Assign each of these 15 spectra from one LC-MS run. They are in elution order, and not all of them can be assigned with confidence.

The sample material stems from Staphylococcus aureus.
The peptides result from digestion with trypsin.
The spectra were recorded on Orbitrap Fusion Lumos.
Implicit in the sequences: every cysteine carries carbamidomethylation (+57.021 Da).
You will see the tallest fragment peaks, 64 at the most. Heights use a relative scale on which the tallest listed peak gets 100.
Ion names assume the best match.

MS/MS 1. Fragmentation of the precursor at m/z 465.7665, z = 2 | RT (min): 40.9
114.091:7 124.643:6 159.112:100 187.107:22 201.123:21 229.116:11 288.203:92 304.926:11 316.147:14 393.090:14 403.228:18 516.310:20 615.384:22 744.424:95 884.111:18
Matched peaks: 159.112 a_2, 187.107 b_2, 201.123 int(VE-CO), 229.116 int(VE), 288.203 y_2, 316.147 b_3, 403.228 y_3, 516.310 y_4, 615.384 y_5, 744.424 y_6
Best hit: SVEVIDLR (confidence 99%)
PTMs: none | Calculated mass: 929.5182 Da | Mass error: +0.3 ppm | Intensity explained: 88% | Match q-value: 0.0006 | Precursor neutral mass: 929.518 Da | Termini: one end was not made by the enzyme

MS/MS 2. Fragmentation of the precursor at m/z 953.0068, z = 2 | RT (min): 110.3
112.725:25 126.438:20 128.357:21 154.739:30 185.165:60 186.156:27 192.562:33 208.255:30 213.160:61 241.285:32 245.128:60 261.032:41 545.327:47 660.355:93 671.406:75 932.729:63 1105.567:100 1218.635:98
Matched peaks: 185.165 a_2, 213.160 b_2, 245.128 int(PF), 545.327 y_5, 660.355 y_6, 1218.635 y_12
Best hit: VIETPFIAGVAM[+15.9949]N[+0.9840]GIEVK (confidence 90%)
PTMs: oxidation on M12 and deamidation on N13 | Calculated mass: 1903.9965 Da | Mass error: +1.3 ppm | Intensity explained: 46% | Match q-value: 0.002 | Protein match: Flotillin-like protein FloA (floA, Q99TS3) | Precursor neutral mass: 1903.999 Da

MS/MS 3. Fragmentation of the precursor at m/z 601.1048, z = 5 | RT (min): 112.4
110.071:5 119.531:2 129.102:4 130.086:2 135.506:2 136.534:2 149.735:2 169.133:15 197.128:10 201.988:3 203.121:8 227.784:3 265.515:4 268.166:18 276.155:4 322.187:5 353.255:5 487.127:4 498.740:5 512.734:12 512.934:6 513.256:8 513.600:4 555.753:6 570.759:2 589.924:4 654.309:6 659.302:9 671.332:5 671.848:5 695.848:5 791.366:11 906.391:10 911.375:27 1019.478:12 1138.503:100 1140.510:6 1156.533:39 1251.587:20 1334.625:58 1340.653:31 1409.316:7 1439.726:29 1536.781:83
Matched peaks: 110.071 imm. H, 129.102 y_1-H2O, 130.086 y_1-NH3, 169.133 int(PV-CO), 197.128 int(PV), 268.166 int(PVA), 276.155 y_2, 322.187 int(AIH), 512.734 b_9^2+, 512.934 y_14^3+, 654.309 y_6, 791.366 y_7, 906.391 y_8, 911.375 b_8, 1019.478 y_9, 1138.503 b_10, 1156.533 y_10, 1251.587 b_11, 1334.625 b_12-H2O, 1340.653 y_12, 1439.726 y_13, 1536.781 y_14
Best hit: M[+15.9949]VEGLMHD[-18.0106]LNITIPVAIHLDHGSSFEK (confidence 40%) / M[+15.9949]VE[-18.0106]GLMHDLNITIPVAIHLDHGSSFEK (confidence 25%) / MVE[-18.0106]GLM[+15.9949]HDLNITIPVAIHLDHGSSFEK (confidence 25%) / something unlisted (confidence 10%)
Protein match: Fructose-bisphosphate aldolase (fba, P67477) | Precursor neutral mass: 3000.488 Da

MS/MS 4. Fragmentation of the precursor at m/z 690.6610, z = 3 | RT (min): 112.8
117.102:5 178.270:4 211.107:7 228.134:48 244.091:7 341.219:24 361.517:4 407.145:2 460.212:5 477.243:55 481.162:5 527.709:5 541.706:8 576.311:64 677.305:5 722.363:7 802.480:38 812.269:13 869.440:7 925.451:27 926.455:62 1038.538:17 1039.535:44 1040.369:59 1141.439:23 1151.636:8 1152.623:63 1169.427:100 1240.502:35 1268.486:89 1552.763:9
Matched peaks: 244.091 b_3, 460.212 y_5-NH3, 477.243 y_5, 576.311 y_6, 802.480 y_8, 812.269 b_8, 1040.369 b_10, 1169.427 b_11, 1240.502 a_12, 1268.486 b_12
Best hit: DAGLTNSDIDEVILVGGSTR with a calcium ion in place of two protons (+37.947 Da); the site is not settled (confidence 40%) / something unlisted (confidence 60%)
Precursor neutral mass: 2068.961 Da

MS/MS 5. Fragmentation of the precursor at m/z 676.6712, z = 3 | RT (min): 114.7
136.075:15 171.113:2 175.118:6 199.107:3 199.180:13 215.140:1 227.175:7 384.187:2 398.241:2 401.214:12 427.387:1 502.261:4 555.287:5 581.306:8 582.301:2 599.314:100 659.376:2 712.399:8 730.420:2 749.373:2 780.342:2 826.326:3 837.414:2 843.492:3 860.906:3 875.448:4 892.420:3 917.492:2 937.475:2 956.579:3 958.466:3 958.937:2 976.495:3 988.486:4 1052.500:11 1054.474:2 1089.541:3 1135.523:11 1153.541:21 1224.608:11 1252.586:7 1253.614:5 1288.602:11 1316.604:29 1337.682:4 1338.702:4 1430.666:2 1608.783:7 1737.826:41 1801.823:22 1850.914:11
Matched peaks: 136.075 imm. Y, 171.113 int(AV), 175.118 y_1, 199.107 int(PT), 199.180 a_2, 227.175 b_2, 384.187 y_3-NH3, 401.214 y_3, 502.261 y_4, 581.306 y_5-H2O, 599.314 y_5, 712.399 y_6, 892.420 y_15-H2O^2+, 937.475 b_8, 1052.500 b_9, 1089.541 b_10-CH4SO, 1135.523 b_10-H2O, 1153.541 b_10, 1288.602 a_11, 1316.604 b_11, 1608.783 y_14-CH4SO, 1737.826 y_15-CH4SO, 1801.823 y_15, 1850.914 y_16-CH4SO
Best hit: ILELM[+15.9949]EAVDTYIPTPER plus a sodium ion in place of a proton (+21.982 Da), site not determined (confidence 90%)
Protein match: Elongation factor Tu (tuf, P64028) | Precursor neutral mass: 2026.992 Da

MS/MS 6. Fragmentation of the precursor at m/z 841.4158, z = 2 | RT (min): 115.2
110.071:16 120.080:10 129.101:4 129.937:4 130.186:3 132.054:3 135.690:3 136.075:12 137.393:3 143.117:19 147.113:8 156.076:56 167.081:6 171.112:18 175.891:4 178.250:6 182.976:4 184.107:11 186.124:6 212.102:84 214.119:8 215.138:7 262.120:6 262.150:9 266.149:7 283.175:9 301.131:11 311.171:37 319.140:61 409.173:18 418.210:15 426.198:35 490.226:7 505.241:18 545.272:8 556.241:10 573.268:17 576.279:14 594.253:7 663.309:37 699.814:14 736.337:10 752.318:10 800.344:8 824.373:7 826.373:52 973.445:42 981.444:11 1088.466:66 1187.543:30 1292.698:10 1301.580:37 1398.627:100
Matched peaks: 110.071 imm. H, 120.080 imm. F, 136.075 imm. Y, 143.117 a_2, 156.076 y_1, 171.112 b_2, 184.107 int(PN-CO), 186.124 int(NV-CO), 212.102 int(PN), 214.119 int(NV), 301.131 y_2-H2O, 311.171 int(PNV), 319.140 y_2, 409.173 int(YSAS), 418.210 y_3, 426.198 int(PNVD), 505.241 y_4, 573.268 int(PNVDF), 576.279 y_5, 663.309 y_6, 699.814 y_12^2+, 826.373 y_7, 973.445 y_8, 1088.466 y_9, 1187.543 y_10, 1301.580 y_11, 1398.627 y_12
Best hit: GLIPNVDFYSASVYH (confidence 99%)
PTMs: none | Calculated mass: 1680.8148 Da | Mass error: +1.4 ppm | Intensity explained: 83% | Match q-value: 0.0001 | Precursor neutral mass: 1680.817 Da | Termini: one end was not made by the enzyme

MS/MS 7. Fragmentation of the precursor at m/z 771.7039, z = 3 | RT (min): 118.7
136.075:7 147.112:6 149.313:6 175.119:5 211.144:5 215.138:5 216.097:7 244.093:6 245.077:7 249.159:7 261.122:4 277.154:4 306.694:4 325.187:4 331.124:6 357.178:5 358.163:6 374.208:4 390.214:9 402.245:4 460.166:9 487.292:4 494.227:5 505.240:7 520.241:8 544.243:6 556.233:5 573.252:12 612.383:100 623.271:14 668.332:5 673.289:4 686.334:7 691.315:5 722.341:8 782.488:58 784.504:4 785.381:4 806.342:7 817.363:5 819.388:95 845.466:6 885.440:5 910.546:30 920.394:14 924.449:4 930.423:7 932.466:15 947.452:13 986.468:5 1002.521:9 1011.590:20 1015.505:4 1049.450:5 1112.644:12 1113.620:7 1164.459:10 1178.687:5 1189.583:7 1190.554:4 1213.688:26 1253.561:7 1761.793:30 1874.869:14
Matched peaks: 136.075 imm. Y, 147.112 y_1, 249.159 a_2, 277.154 b_2, 357.178 int(NEI), 494.227 y_3, 520.241 b_4, 544.243 int(PVEW[+31.9898]), 623.271 y_4, 722.341 y_5, 819.388 y_6, 930.423 b_8-NH3, 932.466 y_7, 947.452 b_8, 1015.505 y_8-CH4SO, 1253.561 y_10
Best hit: IYNEIANEISSM[+15.9949]IPVEW[+31.9898]EK (confidence 65%) / LYNEIANEISSM[+15.9949]IPVEW[+31.9898]EK (confidence 25%)
Precursor neutral mass: 2312.090 Da

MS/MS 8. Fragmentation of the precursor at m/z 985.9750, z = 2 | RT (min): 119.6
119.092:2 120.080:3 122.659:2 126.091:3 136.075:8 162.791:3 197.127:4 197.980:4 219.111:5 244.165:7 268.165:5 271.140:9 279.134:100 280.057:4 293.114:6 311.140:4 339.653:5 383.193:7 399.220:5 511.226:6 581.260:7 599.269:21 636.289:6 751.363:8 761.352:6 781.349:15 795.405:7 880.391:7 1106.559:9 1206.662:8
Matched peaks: 120.080 imm. F, 136.075 imm. Y, 197.127 int(PV), 219.111 b_2, 268.165 int(APV), 271.140 int(AQA), 279.134 y_2, 293.114 int(YE), 311.140 int(FY), 383.193 int(PVAD), 511.226 b_4, 599.269 int(PVADTD), 781.349 b_7
Best hit: AFYEAQAPVADTDLTVPY (confidence 60%) / something unlisted (confidence 40%)
Precursor neutral mass: 1969.935 Da

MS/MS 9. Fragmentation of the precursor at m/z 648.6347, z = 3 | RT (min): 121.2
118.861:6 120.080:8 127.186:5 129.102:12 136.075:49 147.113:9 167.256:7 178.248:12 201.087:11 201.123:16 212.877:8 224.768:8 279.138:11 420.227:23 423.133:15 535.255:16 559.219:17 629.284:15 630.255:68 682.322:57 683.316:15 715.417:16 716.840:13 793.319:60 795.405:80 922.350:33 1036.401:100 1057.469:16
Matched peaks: 120.080 imm. F, 129.102 y_1-H2O, 136.075 imm. Y, 147.113 y_1, 201.123 int(TV), 420.227 y_3, 423.133 int(FDC), 535.255 y_4, 559.219 b_5, 630.255 b_6, 682.322 y_5, 793.319 b_7, 795.405 y_6, 1036.401 b_9
Best hit: M[+15.9949]NTVD[-18.0106]AYENLLFDCLK (confidence 50%) / M[+15.9949]NT[-18.0106]VDAYENLLFDCLK (confidence 35%) / something unlisted (confidence 15%)
Precursor neutral mass: 1942.882 Da

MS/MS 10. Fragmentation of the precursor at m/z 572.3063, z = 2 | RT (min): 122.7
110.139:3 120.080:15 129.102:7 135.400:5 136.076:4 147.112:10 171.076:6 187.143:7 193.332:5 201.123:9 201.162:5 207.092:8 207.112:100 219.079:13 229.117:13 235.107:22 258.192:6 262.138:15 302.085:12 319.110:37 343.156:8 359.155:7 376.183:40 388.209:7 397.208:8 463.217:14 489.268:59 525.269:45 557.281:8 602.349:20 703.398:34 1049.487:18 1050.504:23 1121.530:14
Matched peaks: 129.102 y_1-H2O, 136.076 imm. Y, 147.112 y_1, 201.123 b_2, 262.138 y_2, 359.155 y_3-NH3, 376.183 y_3, 489.268 y_4
Best hit: ISYKYLNDK (confidence 99%)
PTMs: none | Calculated mass: 1142.5972 Da | Mass error: +0.8 ppm | Intensity explained: 25% | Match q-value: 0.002 | Protein match: Protein map (map, Q99QS1) | Precursor neutral mass: 1142.598 Da | Termini: one end was not made by the enzyme

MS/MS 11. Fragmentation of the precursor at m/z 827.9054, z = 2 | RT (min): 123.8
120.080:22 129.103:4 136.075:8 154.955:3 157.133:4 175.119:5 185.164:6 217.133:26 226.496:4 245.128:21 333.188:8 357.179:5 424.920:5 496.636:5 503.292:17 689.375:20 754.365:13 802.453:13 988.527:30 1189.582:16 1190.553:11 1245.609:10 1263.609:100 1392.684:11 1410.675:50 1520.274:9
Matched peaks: 120.080 imm. F, 175.119 y_1, 217.133 a_2, 245.128 b_2, 333.188 y_3, 503.292 y_5, 689.375 y_6, 754.365 y_13^2+, 802.453 y_7, 988.527 y_9, 1245.609 y_11-H2O, 1263.609 y_11, 1392.684 y_12-H2O, 1410.675 y_12
Best hit: FPFGW[+31.9898]GELWGIASR (confidence 90%)
PTMs: dioxidation on W5 | Calculated mass: 1653.7940 Da | Mass error: +1.4 ppm | Intensity explained: 81% | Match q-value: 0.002 | Protein match: Glycine--tRNA ligase (glyQS, P67034) | Precursor neutral mass: 1653.796 Da

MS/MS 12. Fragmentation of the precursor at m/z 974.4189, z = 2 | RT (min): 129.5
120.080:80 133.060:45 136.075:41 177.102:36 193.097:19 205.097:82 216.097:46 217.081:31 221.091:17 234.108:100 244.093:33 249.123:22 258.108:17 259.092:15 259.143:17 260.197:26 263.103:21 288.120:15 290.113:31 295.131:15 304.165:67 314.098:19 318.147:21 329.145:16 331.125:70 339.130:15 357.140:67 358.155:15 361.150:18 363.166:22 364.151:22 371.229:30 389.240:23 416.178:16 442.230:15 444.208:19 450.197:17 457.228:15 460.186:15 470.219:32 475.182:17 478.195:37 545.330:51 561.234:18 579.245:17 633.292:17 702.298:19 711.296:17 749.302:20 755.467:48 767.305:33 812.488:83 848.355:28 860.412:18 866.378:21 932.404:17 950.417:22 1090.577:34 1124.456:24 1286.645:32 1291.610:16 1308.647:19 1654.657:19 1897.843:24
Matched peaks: 120.080 imm. F, 133.060 y_1, 136.075 imm. Y, 193.097 a_2, 216.097 y_2-H2O, 217.081 y_2-NH3, 221.091 b_2, 234.108 y_2, 288.120 int(SAE), 290.113 b_3-H2O, 329.145 int(AEQ), 331.125 int(SQD), 361.150 b_4-H2O, 363.166 y_3-H2O, 364.151 y_3-NH3, 416.178 int(SAEQ), 444.208 int(LSQD), 460.186 int(AEQM), 478.195 y_4-H2O, 711.296 y_6, 749.302 b_7-H2O, 767.305 b_7, 848.355 b_8-H2O, 866.378 b_8, 1124.456 b_10
Best hit: GYSAEQMVEELSQDFTN (confidence 90%)
PTMs: none | Calculated mass: 1946.8204 Da | Mass error: +1.5 ppm | Intensity explained: 42% | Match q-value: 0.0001 | Protein match: DNA starvation/stationary phase protection protein (dps, W8TUK8) | Precursor neutral mass: 1946.823 Da | Termini: one end was not made by the enzyme

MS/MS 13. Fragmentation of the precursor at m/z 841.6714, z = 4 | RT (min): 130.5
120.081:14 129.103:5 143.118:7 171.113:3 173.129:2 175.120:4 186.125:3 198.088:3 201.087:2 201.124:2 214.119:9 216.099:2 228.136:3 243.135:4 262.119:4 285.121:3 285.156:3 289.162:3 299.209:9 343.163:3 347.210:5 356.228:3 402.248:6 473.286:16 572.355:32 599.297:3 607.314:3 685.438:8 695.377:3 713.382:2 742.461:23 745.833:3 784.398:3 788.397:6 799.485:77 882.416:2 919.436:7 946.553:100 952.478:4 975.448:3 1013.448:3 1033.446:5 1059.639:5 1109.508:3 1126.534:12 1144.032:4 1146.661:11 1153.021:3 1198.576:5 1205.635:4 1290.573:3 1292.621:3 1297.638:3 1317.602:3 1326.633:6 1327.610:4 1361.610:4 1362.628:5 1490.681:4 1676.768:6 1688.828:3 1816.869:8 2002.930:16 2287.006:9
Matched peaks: 120.081 imm. F, 129.103 a_2, 143.118 int(GI-CO), 171.113 int(GI), 173.129 int(SI-CO), 175.120 y_1, 186.125 a_3, 198.088 int(SQ-H2O), 201.087 int(EA), 201.124 int(SI), 214.119 b_3, 216.099 int(SQ), 228.136 int(LN), 243.135 int(IE), 262.119 int(FGG), 289.162 y_2, 343.163 int(GIGD), 402.248 y_3, 473.286 y_4, 572.355 y_5, 685.438 y_6, 695.377 b_8-H2O, 713.382 b_8, 742.461 y_7, 788.397 y_29^4+, 799.485 y_8, 946.553 y_9, 952.478 b_10-H2O, 1059.639 y_10, 1109.508 b_21^2+, 1144.032 b_22-H2O^2+, 1146.661 y_11, 1153.021 b_22^2+, 1816.869 b_17, 2002.930 b_19, 2287.006 b_22-H2O
Best hit: GVGIGDTIEQAFQHAYEADSQSIFGGIVALNR (confidence 90%)
PTMs: none | Calculated mass: 3362.6531 Da | Mass error: +1.0 ppm | Intensity explained: 78% | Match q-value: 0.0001 | Protein match: Bifunctional purine biosynthesis protein PurH (purH, P67543) | Precursor neutral mass: 3362.656 Da | Termini: one end was not made by the enzyme

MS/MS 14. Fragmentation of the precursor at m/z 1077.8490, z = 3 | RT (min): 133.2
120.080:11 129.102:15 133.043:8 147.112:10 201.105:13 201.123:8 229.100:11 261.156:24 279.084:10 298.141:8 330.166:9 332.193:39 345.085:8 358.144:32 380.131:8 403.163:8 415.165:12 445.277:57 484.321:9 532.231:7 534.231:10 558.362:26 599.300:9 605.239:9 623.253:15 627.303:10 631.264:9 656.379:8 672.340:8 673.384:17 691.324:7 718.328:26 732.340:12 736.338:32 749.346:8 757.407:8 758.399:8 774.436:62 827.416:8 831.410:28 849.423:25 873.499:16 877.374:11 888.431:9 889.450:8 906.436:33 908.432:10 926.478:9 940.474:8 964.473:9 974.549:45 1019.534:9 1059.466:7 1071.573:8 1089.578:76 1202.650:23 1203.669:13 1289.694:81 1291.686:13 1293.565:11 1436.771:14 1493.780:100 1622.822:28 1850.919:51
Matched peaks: 120.080 imm. F, 129.102 y_1-H2O, 133.043 imm. C(cam), 147.112 y_1, 201.105 int(PM-CO), 201.123 int(SL), 229.100 int(PM), 261.156 y_2, 279.084 b_2, 330.166 int(LDT), 332.193 y_3, 358.144 int(PME), 380.131 b_3, 415.165 int(PMEG), 445.277 y_4, 558.362 y_5, 605.239 b_6-H2O, 623.253 b_6, 672.340 b_7-CH4SO, 673.384 y_6, 718.328 b_7-H2O, 736.338 b_7, 757.407 y_7-NH3, 774.436 y_7, 831.410 b_8-H2O, 849.423 b_8, 873.499 y_8, 888.431 b_9-H2O, 906.436 b_9, 974.549 y_9, 1019.534 b_10, 1071.573 y_10-H2O, 1089.578 y_10, 1202.650 y_11, 1289.694 y_12, 1436.771 y_13, 1493.780 y_14, 1622.822 y_15, 1850.919 y_17
Best hit: M[+15.9949]MTTAALLGIDSCPMEGFSLDTVTDILANK (confidence 90%) / MM[+15.9949]TTAALLGIDSCPMEGFSLDTVTDILANK (confidence 10%)
PTMs: oxidation on M1 | Calculated mass: 3230.5219 Da | Mass error: +1.0 ppm | Intensity explained: 82% | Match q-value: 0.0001 | Protein match: Putative NAD(P)H nitroreductase SAV2523 (SAV2523, Q99RB2) | Precursor neutral mass: 3230.525 Da | Termini: one end was not made by the enzyme

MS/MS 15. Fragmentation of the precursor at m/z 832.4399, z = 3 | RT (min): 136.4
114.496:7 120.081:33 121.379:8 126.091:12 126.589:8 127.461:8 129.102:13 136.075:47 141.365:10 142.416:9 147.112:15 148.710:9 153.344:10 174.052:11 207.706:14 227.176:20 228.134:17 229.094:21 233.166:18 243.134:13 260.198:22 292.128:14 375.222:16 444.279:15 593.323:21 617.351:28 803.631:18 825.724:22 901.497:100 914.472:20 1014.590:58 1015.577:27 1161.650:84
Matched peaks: 120.081 imm. F, 126.091 imm. K(ac)-NH3, 129.102 y_1-H2O, 136.075 imm. Y, 147.112 y_1, 227.176 int(LI), 228.134 int(LN), 229.094 b_2, 243.134 int(IE), 260.198 y_2, 292.128 int(YQ), 375.222 y_3, 617.351 y_5, 901.497 y_7, 1014.590 y_8, 1161.650 y_9
Best hit: NNTGSLIETYQIFLNK[+42.0106]LEDLK (confidence 40%) / something unlisted (confidence 60%)
Precursor neutral mass: 2494.298 Da